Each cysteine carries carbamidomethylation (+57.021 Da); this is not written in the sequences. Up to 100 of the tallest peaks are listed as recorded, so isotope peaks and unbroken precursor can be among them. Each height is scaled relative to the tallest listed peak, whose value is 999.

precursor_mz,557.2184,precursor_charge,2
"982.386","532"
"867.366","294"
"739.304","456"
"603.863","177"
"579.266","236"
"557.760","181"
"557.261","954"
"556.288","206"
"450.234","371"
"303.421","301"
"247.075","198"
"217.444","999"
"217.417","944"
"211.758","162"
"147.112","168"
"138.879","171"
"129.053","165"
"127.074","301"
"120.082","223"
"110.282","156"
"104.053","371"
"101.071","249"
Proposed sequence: MDQCESSTR - confident, 99%
Modified residues: only the fixed ones; Chemical formula: C40H68N14O19S2; Precursor error: -0.4 ppm; Source protein: Amyloid beta precursor like protein 1 (APLP1, P51693); Location: 164-172; Taxon: Homo sapiens; Neutral mass: 1112.422 Da; Order not shown by the fragments: S6-R9
Marked peaks:
101.071  Imm-Q
104.053  Imm-M
247.075  b2
450.234  y4
579.266  y5
739.304  y6
867.366  y7
982.386  y8

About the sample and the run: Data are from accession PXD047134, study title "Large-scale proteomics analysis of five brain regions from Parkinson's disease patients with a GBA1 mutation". Sample origin: Homo sapiens. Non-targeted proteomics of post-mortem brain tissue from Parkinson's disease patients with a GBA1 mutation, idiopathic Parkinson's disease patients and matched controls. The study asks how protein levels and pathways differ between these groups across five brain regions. Sample details: material: brain tissue; clinical group: idiopathic Parkinson's disease. Peptides were generated by digestion with trypsin. Tandem mass spectra were obtained on Q Exactive HF by means of HCD fragmentation.